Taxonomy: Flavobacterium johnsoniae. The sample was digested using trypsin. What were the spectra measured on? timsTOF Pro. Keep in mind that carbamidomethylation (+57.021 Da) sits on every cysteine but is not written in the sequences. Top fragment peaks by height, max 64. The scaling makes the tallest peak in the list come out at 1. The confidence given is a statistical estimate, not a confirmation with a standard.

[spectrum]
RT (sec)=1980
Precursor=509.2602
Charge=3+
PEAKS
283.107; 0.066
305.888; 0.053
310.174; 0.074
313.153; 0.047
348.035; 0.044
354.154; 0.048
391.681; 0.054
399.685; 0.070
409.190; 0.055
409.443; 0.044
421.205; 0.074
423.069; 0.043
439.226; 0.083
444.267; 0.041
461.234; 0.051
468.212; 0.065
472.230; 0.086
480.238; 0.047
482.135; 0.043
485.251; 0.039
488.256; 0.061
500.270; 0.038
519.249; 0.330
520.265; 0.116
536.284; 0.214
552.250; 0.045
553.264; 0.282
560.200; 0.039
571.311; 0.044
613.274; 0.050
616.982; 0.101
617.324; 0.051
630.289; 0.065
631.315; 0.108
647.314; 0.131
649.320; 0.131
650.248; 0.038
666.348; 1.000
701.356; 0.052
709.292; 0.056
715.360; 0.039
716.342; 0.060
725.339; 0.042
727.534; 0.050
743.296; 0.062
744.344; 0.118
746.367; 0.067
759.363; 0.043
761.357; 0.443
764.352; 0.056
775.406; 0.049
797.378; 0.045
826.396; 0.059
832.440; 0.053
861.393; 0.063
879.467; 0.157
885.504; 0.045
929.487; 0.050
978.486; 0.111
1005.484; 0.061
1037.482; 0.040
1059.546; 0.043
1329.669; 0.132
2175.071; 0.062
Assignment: KNEFQNVLDQYK (confidence 99%)
Modifications: none
Formula: C68H104N18O22
Calculated monoisotopic mass: 1524.7573 Da
Matched intensity: 47%
Cleavages seen: 6 of 11
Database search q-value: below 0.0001
Source protein: GMP synthase [glutamine-hydrolyzing] (guaA, A5FHB4)
Residues: 253-264
Measured neutral mass: 1524.759 Da
Peak labels:
310.17: y2
553.26: y4
666.35: y5
879.47: y7
519.25: b4
647.31: b5
761.36: b6
421.21: y3-NH3
649.32: y5-NH3
630.29: b5-NH3
744.34: b6-NH3